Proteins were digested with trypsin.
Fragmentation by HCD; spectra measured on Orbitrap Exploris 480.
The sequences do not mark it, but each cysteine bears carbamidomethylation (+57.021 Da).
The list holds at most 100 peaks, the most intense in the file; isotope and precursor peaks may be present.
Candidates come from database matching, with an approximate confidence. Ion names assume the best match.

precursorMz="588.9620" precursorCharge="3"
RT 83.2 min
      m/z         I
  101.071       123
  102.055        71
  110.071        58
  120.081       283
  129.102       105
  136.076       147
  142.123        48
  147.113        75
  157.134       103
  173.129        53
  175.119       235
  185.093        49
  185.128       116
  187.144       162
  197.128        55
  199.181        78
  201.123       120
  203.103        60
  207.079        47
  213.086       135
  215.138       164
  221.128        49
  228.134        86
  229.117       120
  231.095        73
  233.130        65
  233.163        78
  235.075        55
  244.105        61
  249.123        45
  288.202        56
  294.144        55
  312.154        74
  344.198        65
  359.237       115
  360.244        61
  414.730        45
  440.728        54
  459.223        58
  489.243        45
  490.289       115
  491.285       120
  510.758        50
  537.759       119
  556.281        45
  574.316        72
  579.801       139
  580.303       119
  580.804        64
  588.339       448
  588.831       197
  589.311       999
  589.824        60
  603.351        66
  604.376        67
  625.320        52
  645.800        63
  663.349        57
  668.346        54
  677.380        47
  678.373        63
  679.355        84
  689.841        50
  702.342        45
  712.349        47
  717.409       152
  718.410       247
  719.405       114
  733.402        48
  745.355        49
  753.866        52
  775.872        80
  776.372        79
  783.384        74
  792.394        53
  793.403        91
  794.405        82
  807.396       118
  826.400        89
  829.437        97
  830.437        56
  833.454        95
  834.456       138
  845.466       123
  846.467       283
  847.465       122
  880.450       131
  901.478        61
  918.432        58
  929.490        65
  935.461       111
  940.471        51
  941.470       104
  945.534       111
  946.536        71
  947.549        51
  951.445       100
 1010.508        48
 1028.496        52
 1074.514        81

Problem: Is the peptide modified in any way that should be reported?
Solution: Yes. To be listed: oxidation on M15.

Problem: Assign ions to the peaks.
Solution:
  110.071 immonium H
  120.081 immonium F
  175.119 y1
  187.144 a2
  197.128 b2-H2O
  215.138 b2
  312.154 y5-H2O++
  344.198 b3-H2O
  489.243 y9++
  537.759 y10++
  645.800 y12++
  702.342 y13++
  712.349 y6
  775.872 y14++
  776.372 y14++ isotope
  783.384 y7
  794.405 y15-CH4SO++
  826.400 y15++
  1074.514 y10

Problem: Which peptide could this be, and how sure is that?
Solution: ITFIDTPGHAAFTAM[Oxidation]R
Estimated confidence: almost certain